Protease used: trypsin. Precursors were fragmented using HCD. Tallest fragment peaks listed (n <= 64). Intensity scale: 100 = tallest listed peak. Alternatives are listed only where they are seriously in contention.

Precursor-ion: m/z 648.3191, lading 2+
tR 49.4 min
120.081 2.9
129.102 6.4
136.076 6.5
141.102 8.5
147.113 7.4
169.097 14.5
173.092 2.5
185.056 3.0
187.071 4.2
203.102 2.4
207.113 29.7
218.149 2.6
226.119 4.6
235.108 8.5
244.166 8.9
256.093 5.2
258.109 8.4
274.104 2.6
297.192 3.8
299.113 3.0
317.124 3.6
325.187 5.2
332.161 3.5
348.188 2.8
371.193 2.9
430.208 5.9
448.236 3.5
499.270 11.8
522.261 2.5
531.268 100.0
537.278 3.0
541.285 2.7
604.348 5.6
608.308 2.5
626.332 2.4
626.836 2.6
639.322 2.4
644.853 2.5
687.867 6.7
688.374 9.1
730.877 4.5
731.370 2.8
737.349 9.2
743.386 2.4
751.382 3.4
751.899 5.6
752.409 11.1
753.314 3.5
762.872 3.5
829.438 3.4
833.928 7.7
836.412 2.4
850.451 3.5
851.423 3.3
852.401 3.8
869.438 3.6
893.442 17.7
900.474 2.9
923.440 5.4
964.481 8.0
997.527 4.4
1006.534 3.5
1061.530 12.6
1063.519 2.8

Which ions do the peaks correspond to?
531.268 → y10++
207.113 → a2
893.442 → y8
169.097 → internal-PA
1061.530 → y10
499.270 → y10-CH4SO++
737.349 → y6
235.108 → b2
141.102 → internal-PA-CO
964.481 → y9
147.113 → y1
129.102 → y1-H2O
325.187 → internal-PAGV
226.119 → internal-PAG
997.527 → y10-CH4SO
332.161 → b3
829.438 → y8-CH4SO
120.081 → imm. F
900.474 → y9-CH4SO
348.188 → y3
522.261 → y10-H2O++
608.308 → y5
836.412 → y7
639.322 → precursor-H2O++

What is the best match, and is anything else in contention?
SFPAGVEM(+15.99)INSK
Confidence: 99%

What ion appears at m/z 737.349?
The m/z 737.349 peak is y6, meaning the last 6 residues (EMINSK), charge 1+.

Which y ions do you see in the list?
y1, y3, y5, y6, y7, y8, y9 and y10.

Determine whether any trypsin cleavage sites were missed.
No.